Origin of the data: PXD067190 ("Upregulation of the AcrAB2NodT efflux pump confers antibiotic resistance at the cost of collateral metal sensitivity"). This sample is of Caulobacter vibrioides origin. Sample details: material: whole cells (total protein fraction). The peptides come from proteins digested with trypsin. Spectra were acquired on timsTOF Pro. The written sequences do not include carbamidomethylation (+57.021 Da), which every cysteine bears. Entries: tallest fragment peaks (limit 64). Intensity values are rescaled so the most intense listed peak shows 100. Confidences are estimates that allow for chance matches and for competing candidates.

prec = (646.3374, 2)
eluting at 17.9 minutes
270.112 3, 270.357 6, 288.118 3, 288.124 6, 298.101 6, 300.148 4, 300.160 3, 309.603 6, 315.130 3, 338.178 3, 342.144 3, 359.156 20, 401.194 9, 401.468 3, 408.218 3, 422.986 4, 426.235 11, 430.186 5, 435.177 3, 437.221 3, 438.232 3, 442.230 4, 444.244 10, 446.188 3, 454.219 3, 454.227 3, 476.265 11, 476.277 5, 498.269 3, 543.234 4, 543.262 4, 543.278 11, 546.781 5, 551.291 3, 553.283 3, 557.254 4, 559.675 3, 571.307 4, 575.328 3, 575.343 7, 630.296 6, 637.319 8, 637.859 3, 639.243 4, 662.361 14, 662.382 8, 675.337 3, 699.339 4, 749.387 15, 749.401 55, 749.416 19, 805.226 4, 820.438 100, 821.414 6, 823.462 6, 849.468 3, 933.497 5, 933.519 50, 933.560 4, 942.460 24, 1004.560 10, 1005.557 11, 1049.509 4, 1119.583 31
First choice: ATDALASSVSELK
Estimated confidence: confident
PTMs: none
Theoretical neutral mass: 1290.6667 Da
Cleavages seen: 8 of 12
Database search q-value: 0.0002
Protein's organism: Caulobacter vibrioides
Labelled peaks:
270.112 3 [b3-H2O], 270.357 6 [n/a], 288.118 3 [b3], 288.124 6 [n/a], 298.101 6 [n/a], 300.148 4 [n/a], 300.160 3 [n/a], 309.603 6 [n/a], 315.130 3 [n/a], 338.178 3 [n/a], 342.144 3 [n/a], 359.156 20 [b4], 401.194 9 [n/a], 401.468 3 [n/a], 408.218 3 [n/a], 422.986 4 [n/a], 426.235 11 [n/a], 430.186 5 [n/a], 435.177 3 [n/a], 437.221 3 [n/a], 438.232 3 [n/a], 442.230 4 [n/a], 444.244 10 [n/a], 446.188 3 [n/a], 454.219 3 [n/a], 454.227 3 [b5-H2O], 476.265 11 [n/a], 476.277 5 [y4], 498.269 3 [n/a], 543.234 4 [n/a], 543.262 4 [n/a], 543.278 11 [b6], 546.781 5 [n/a], 551.291 3 [y11-H2O++], 553.283 3 [n/a], 557.254 4 [n/a], 559.675 3 [n/a], 571.307 4 [n/a], 575.328 3 [n/a], 575.343 7 [y5], 630.296 6 [n/a], 637.319 8 [n/a], 637.859 3 [n/a], 639.243 4 [n/a], 662.361 14 [n/a], 662.382 8 [y6], 675.337 3 [n/a], 699.339 4 [b8-H2O], 749.387 15 [n/a], 749.401 55 [y7], 749.416 19 [n/a], 805.226 4 [n/a], 820.438 100 [y8], 821.414 6 [n/a], 823.462 6 [n/a], 849.468 3 [n/a], 933.497 5 [n/a], 933.519 50 [y9], 933.560 4 [n/a], 942.460 24 [n/a], 1004.560 10 [y10], 1005.557 11 [y10 iso1], 1049.509 4 [n/a], 1119.583 31 [y11]